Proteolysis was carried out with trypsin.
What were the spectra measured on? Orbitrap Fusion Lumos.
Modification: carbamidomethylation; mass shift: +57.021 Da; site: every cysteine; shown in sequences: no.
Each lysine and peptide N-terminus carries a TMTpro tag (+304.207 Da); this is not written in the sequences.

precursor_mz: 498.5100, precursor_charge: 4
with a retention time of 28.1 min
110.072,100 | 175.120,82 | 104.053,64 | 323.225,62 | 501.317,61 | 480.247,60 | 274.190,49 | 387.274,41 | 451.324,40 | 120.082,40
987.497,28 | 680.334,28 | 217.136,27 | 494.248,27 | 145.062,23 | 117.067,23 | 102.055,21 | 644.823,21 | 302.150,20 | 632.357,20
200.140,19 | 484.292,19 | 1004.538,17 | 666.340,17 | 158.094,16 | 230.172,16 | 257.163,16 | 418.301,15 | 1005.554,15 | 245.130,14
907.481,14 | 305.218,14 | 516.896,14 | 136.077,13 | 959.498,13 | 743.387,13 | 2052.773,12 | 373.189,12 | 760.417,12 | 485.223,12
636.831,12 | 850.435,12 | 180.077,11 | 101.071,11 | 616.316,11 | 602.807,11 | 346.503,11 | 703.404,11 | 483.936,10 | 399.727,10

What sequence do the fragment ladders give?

Since the precursor at m/z 498.5100 has charge 4+, its neutral mass is 1990.011 Da.

The y ladder begins at 19.018 (water plus a proton) and is read from the C-terminus:
y1 175.120: +156.102 = R
y2 274.190: +99.070 = V
y3 387.274: +113.084 = L/I
y4 501.317: +114.043 = N
y5 632.357: +131.040 = M
y6 703.404: +71.047 = A
y7 760.417: +57.013 = G
y8 907.481: +147.064 = F
y9 1004.538: +97.057 = P
Step from the last y ion to MH+: 986.48 = an unassigned stretch

b ions read from the N-terminal end; the starting point is a proton (1.007):
b? 850.435: +849.428 = an unassigned stretch
b? 987.497: +137.062 = H

The steps fix [849.428 Da]HPFGAMNLVR, where a mass stands for residues that they leave open. Mass does not tell L from I, so L stands for either.

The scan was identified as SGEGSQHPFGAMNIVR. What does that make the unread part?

[TMTpro]-SGEGSQ accounts for the 849.428 gap (calc. 849.415).
Its calculated mass is 1990.002 Da, and the precursor gives 1990.011.

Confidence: 99%
Fragment ions:
| m/z | ion |
|---|---|
| 175.12 | y1 +R |
| 274.19 | y2 +V |
| 387.27 | y3 +I |
| 501.32 | y4 +N |
| 632.36 | y5 +M |
| 703.40 | y6 +A |
| 760.42 | y7 +G |
| 907.48 | y8 +F |
| 1004.54 | y9 +P |
| 850.44 | b6 |
| 987.50 | b7 +H |
| 494.25 | b7++ |
| 616.32 | b9++ +PF |
| 644.82 | b10++ +G |
| 680.33 | b11++ +A |
| 158.09 | y1-NH3 |
| 257.16 | y2-NH3 |
| 484.29 | y4-NH3 |
| 743.39 | y7-NH3 |
| 959.50 | a7 |
| 117.07 | int. GS-CO |
| 145.06 | int. GS |
| 217.14 | int. PF-CO |
| 245.13 | int. PF |
| 302.15 | int. PFG |
| 373.19 | int. PFGA |
| 101.07 | imm. Q |
| 102.06 | imm. E |
| 104.05 | imm. M |
| 110.07 | imm. H |
| 120.08 | imm. F |
| 305.22 | intact tag |